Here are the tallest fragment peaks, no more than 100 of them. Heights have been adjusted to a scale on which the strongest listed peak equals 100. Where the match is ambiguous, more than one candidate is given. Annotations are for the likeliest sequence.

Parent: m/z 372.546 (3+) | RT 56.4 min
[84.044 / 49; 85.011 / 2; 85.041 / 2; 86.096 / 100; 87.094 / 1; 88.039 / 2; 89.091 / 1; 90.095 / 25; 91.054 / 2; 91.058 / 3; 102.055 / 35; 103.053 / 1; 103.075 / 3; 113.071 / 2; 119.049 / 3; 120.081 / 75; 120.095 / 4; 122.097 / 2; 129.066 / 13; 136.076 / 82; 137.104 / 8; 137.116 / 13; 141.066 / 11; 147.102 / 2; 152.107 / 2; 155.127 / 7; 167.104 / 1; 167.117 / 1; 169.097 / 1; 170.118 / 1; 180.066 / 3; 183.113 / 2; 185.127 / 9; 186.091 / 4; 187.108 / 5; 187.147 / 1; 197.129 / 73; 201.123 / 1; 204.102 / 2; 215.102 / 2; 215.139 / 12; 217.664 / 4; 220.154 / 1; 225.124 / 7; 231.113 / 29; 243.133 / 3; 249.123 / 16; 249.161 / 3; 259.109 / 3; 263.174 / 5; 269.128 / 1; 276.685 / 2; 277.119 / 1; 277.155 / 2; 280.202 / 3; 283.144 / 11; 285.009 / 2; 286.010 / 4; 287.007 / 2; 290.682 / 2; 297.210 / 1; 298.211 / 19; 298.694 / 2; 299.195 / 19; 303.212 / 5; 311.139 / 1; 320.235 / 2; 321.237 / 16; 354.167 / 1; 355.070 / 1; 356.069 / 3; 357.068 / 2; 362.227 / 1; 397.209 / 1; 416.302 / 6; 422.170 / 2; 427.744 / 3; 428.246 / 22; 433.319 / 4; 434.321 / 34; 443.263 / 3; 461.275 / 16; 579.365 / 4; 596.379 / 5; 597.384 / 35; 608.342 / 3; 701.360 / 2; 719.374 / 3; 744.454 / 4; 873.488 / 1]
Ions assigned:
155.13 → y(1) +K[+8.0142]
321.24 → y(2) +R[+10.0083]
434.32 → y(3) +L
217.66 → y(3)++
597.38 → y(4) +Y
299.20 → y(4)++
744.45 → y(5) +F
873.49 → y(6) +E
243.13 → b(2) +EL
137.12 → y(1)-H2O
290.68 → y(4)-NH3++
428.25 → y(6)-H2O++
225.12 → b(2)-H2O
354.17 → b(3)-H2O
102.06 → a(1)
215.14 → a(2)
249.12 → int EF-CO
249.16 → int YL-CO
259.11 → int EF-H2O
277.12 → int EF
277.16 → int YL
280.20 → int LR[+10.0083]
283.14 → int FY-CO
311.14 → int FY
443.26 → int YLR[+10.0083]
84.04 → E-H2O immonium
86.10 → L/I immonium
120.08 → F immonium
136.08 → Y immonium
Shortlist:
1) ELEFYLR[+10.0083]K[+8.0142]: firm
Modified residues: a heavy SILAC label on R7 and a heavy SILAC label on K8 | Monoisotopic mass: 1114.6142 Da | Matched intensity: 63% | Neutral mass: 1114.616 Da

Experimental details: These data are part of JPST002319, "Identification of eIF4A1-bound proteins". Origin (species): Homo sapiens. Sample details: strain: HEK293; material: cells; extract: streptavidin pulldown; silac mix: light naive cells vs heavy SBP-tagged eIF4A1-expressing cells. The peptides result from digestion with trypsin. Spectra were acquired on Q Exactive.